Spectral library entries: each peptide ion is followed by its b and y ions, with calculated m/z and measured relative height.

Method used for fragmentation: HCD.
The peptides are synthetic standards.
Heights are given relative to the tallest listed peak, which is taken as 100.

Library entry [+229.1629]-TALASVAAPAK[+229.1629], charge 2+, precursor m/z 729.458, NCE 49
331.2179	93	b1
376.2757	44	y1
402.2550	100	b2
447.3128	11	y2
515.3391	55	b3
544.3656	33	y3
586.3762	38	b4
615.4027	8	y4
673.4082	35	b5
686.4398	3	y5
772.4766	7	b6
843.5137	6	b7

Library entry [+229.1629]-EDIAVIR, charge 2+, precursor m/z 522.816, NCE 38
175.1190	100	y1
288.2030	7	y2
359.2128	11	b1
387.2714	3	y3
458.3085	7	y4
474.2397	57	b2
571.3926	51	y5
587.3238	22	b3
658.3609	67	b4
686.4196	12	y6
757.4293	53	b5
870.5134	10	b6

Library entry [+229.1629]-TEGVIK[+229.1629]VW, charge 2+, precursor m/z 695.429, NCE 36
205.0972	2	y1
304.1656	1	y2
331.2179	21	b1
460.2605	32	b2
517.2819	23	b3
543.8498	100	b6²⁺
593.3840	61	b7²⁺
616.3503	53	b4
661.4235	28	y3
729.4344	37	b5
774.5075	20	y4
873.5759	4	y5
930.5974	29	y6
1059.6400	13	y7

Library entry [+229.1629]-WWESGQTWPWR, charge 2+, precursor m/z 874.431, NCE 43
175.1190	92	y1
416.2495	100	b1
458.2510	57	y3
602.3289	29	b2
644.3303	21	y4
731.3714	39	b3
745.3780	10	y5
818.4034	18	b4
873.4366	5	y6
875.4249	16	b5
1003.4835	21	b6
1017.4901	27	y8
1104.5311	13	b7
1146.5327	9	y9
1332.6119	14	y10

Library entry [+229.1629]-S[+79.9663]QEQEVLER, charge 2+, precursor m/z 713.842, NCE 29
175.1190	100	y1
304.1616	14	y2
397.1686	35	b1
417.2456	19	y3
516.3140	32	y4
645.3566	13	y5
654.2697	16	b3
773.4152	22	y6
782.3283	12	b4
902.4578	16	y7
911.3709	21	b5
1010.4393	19	b6
1030.5164	27	y8
1123.5234	9	b7
1252.5660	17	b8